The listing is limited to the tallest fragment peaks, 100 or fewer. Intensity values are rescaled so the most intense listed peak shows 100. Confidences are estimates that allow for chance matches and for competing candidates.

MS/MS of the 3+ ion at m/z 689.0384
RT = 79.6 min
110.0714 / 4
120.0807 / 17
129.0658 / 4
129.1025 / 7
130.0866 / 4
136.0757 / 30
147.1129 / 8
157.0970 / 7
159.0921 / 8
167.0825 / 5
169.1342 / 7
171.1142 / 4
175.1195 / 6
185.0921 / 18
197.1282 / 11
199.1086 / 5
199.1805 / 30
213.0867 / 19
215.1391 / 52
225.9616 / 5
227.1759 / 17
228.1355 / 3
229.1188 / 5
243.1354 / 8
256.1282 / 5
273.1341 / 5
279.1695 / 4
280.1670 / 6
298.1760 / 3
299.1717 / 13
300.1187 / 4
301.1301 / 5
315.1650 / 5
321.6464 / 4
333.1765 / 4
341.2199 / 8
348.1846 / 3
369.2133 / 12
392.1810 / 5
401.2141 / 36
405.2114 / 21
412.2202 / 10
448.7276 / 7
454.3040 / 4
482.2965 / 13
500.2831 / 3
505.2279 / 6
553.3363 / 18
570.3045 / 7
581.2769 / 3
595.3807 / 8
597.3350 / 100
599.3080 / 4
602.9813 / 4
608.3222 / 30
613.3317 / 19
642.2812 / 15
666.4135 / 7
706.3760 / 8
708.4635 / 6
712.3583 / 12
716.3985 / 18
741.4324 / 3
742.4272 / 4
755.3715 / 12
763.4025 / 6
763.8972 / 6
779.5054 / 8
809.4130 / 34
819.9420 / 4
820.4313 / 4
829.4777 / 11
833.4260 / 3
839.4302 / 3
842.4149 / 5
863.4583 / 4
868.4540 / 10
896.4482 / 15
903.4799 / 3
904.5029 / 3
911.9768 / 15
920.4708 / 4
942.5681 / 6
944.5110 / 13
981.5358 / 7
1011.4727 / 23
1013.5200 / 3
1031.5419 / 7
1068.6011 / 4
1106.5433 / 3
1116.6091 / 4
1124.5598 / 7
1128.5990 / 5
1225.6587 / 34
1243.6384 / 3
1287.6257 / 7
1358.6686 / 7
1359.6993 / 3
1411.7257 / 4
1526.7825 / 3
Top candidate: EIPSINWPFLLLHGDADK [fairly high, 90%]
Mods: none
Formula: C97H145N23O27
Calculated monoisotopic mass: 2064.0680 Da
Share of listed intensity explained: 32%
Bond coverage: 14 of 17
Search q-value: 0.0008
Organism: Scophthalmus maximus
Ion assignments:
110.0714 → immonium H
120.0807 → immonium F
129.1025 → y1-H2O
130.0866 → y1-NH3
147.1129 → y1
159.0921 → immonium W
215.1391 → a2
243.1354 → b2
280.1670 → int IPS-H2O
298.1760 → int IPS
315.1650 → y3-H2O
321.6464 → y6^2+
333.1765 → y3
412.2202 → int PSIN
505.2279 → y5
608.3222 → y16^3+
613.3317 → y11^2+
642.2812 → y6
706.3760 → y12^2+
755.3715 → y7
763.4025 → y13^2+
763.8972 → y13^2+ isotope
819.9420 → y14^2+
863.4583 → y15^2+
868.4540 → y8
903.4799 → y16-NH3^2+
911.9768 → y16^2+
981.5358 → y9
1128.5990 → y10
1225.6587 → y11
1411.7257 → y12

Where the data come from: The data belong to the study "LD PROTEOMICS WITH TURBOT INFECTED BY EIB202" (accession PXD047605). The sample comes from Scophthalmus maximus. Conditions of this sample: material: liver lipid droplets; time: 48 hours post-injection; treatment: PBS injection (control). The proteins underwent trypsin digestion. Spectra from Q Exactive HF, fragmentation method HCD.